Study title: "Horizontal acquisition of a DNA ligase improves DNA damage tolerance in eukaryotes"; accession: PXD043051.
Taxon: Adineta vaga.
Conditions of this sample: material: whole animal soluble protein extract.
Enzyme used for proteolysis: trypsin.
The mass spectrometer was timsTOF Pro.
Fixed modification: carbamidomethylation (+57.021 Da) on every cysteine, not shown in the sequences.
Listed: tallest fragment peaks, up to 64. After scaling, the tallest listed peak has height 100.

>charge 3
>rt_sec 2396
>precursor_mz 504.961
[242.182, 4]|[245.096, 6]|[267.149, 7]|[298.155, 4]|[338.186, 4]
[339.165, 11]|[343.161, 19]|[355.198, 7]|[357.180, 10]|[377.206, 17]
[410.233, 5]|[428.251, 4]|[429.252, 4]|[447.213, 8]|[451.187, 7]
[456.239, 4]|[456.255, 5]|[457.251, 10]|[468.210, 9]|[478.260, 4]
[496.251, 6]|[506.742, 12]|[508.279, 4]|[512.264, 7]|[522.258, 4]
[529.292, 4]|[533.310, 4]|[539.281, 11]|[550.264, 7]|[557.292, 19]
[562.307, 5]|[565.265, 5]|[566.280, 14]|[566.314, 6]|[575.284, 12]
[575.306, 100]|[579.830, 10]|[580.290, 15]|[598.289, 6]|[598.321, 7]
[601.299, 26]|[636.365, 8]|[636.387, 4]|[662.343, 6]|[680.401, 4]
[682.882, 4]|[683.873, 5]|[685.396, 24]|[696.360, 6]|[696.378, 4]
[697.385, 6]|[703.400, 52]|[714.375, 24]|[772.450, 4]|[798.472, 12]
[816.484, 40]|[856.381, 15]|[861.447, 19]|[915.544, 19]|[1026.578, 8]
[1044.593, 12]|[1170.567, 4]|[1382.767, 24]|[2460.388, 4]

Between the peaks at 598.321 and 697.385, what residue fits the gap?
Subtraction gives 99.064, which matches the residue mass of valine (V) (99.068).

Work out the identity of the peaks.
377.206 (y3+ +TEK) | 478.260 (y4+ +T) | 575.306 (y5+ +P) | 703.400 (y6+ +K) | 816.484 (y7+ +I) | 915.544 (y8+ +V) | 1044.593 (y9+ +E) | 579.830 (y10++ +N) | 636.365 (y11++ +L) | 598.321 (b5+) | 697.385 (b6+ +V) | 683.873 (b12++) | 557.292 (y5-H2O+) | 685.396 (y6-H2O+) | 798.472 (y7-H2O+) | 1026.578 (y9-H2O+) | 1382.767 (y12-NH3+) | 339.165 (LNE-H2O internal) | 343.161 (NEV internal) | 357.180 (LNE internal) | 428.251 (KPTT internal)

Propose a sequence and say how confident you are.
LQLNEVIKPTTEK, probability 0.99

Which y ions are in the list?
y3, y4, y5, y6, y7, y8, y9, y10 and y11.

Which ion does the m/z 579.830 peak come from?
The peak at m/z 579.830 belongs to y10++, i.e. the last 10 residues (NEVIKPTTEK), charge 2+.